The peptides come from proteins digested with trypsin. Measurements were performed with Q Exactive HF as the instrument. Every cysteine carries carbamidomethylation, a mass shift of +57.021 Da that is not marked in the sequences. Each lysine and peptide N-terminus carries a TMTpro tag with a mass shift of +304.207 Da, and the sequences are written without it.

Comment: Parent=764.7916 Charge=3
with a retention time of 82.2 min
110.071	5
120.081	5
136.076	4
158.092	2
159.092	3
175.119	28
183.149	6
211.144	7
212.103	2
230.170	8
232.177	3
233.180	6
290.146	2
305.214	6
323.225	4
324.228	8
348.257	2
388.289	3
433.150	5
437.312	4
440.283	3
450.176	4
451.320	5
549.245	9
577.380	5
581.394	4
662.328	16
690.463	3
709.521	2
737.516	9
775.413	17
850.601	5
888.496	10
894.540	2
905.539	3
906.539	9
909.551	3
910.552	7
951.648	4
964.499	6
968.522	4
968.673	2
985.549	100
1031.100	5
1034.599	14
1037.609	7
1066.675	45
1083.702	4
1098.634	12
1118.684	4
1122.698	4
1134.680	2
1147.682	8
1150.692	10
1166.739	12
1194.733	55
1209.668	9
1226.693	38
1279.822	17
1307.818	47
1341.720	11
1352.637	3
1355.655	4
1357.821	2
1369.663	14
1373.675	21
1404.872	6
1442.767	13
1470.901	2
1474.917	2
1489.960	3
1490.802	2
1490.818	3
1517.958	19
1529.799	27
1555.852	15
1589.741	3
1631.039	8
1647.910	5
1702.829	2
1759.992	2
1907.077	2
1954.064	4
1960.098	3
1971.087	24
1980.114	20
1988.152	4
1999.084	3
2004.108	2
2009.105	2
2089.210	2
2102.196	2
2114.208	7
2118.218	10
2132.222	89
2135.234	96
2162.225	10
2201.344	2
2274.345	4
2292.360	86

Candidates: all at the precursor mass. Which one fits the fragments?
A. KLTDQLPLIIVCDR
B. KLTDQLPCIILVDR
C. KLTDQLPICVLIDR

A, that is, KLTDQLPLIIVCDR.

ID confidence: firm, 99%
Peaks accounted for: 175.119 y1 | 290.146 y2 | 450.176 y3 | 549.245 y4 | 662.328 y5 | 775.413 y6 | 888.496 y7 | 985.549 y8 | 1098.634 y9 | 1226.693 y10 | 1341.720 y11 | 1442.767 y12 | 1555.852 y13 | 737.516 b1 | 850.601 b2 | 951.648 b3 | 1066.675 b4 | 1194.733 b5 | 1307.818 b6 | 1404.872 b7 | 1517.958 b8 | 1631.039 b9 | 158.092 y1-NH3 | 433.150 y3-NH3 | 968.522 y8-NH3 | 1209.668 y10-NH3 | 709.521 a1 | 1166.739 a5 | 1279.822 a6 | 1489.960 a8 | 2292.360 precursor | 183.149 int LP-CO | 211.144 int LP | 324.228 int LPL | 437.312 int LPLI | 305.214 tag ion